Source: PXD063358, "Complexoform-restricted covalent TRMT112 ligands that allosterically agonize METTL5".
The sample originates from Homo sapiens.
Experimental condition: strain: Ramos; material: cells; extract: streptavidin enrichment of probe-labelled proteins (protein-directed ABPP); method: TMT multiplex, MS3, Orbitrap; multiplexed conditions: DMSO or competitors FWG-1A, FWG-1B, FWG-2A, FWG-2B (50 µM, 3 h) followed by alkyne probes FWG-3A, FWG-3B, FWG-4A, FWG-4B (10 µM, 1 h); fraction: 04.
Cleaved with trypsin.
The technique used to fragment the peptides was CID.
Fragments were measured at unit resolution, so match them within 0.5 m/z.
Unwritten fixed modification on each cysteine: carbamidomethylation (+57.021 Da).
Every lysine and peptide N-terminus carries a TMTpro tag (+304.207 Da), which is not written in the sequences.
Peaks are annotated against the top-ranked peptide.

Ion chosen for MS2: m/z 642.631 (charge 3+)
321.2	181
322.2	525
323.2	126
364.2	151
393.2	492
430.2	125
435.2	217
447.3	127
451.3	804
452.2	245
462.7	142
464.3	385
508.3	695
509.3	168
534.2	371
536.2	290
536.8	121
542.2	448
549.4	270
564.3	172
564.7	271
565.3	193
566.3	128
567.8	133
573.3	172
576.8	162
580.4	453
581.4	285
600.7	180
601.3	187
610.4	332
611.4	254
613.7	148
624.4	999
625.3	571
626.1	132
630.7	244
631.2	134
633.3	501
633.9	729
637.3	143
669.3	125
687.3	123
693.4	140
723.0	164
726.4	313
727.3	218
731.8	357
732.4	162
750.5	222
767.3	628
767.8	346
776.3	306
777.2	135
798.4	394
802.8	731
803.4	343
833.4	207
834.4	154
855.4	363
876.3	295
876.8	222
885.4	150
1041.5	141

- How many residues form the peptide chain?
  It contains 15 residues.

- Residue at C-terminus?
  Arginine, written R.

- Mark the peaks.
  y(2) 322.2, y(3) 393.2, y(4) 464.3, y(5) 611.4, y(6) 726.4, y(7) 855.4, y(9) 1041.5, y(10)++ 564.7, b(4) 669.3, b(5) 798.4, b(6) 885.4, b(8)++ 536.2, b(9)++ 601.3, b(11)++ 731.8, b(12)++ 767.3, b(13)++ 802.8, b(14)++ 876.3, b(7)-H2O++ 462.7, b(11)-H2O++ 723.0

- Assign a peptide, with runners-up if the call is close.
  GYGSESGEEDFAAFR [near certain]

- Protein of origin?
  Endonuclease 8-like 1 (NEIL1, Q96FI4), residues 243 to 257.

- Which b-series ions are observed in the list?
  b4, b5, b6, b8, b9, b11, b12, b13 and b14.